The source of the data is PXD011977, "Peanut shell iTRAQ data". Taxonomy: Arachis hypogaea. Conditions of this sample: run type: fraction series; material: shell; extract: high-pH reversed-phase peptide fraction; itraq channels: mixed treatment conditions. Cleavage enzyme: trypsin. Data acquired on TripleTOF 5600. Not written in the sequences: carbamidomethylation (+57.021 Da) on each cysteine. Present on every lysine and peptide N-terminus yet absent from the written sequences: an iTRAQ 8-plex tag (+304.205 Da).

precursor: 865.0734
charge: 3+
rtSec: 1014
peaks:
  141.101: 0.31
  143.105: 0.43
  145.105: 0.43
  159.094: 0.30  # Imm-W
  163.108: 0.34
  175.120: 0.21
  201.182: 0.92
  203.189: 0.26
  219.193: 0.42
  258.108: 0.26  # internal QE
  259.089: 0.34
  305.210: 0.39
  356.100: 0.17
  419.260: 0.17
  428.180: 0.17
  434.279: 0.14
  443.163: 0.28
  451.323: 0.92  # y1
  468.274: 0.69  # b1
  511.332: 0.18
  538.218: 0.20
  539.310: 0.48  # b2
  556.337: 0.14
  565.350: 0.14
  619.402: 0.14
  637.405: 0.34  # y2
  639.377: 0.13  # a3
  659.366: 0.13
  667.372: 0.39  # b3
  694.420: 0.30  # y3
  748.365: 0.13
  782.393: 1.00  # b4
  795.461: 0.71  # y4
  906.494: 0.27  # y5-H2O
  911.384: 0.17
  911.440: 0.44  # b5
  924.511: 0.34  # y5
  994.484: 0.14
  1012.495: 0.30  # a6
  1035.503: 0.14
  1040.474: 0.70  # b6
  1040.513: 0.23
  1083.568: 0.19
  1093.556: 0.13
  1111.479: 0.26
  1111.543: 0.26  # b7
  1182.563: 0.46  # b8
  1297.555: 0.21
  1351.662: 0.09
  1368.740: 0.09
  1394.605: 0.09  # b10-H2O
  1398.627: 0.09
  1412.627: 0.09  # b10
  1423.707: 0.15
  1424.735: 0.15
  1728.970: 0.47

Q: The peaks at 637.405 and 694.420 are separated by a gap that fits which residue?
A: Taking the difference yields 57.015, in agreement with glycine (G), residue mass 57.021.

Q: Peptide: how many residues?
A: Its length is 17 residues.

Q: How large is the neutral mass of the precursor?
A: 2592.198 Da, i.e. (m/z − 1.00728) × 3.

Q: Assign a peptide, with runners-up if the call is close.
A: YAQDEEAADDQEETGWK
Est. probability: 99%

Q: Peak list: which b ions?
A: b1, b2, b3, b4, b5, b6, b7, b8 and b10.

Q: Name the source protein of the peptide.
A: Transmembrane 9 superfamily member (Ahy_B03g061963, A0A444ZSJ2), residues 263 to 279.

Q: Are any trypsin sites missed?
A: Missed sites: 0.

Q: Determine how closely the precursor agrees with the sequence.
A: The theoretical m/z is 865.0765, which gives an error of -3.6 ppm.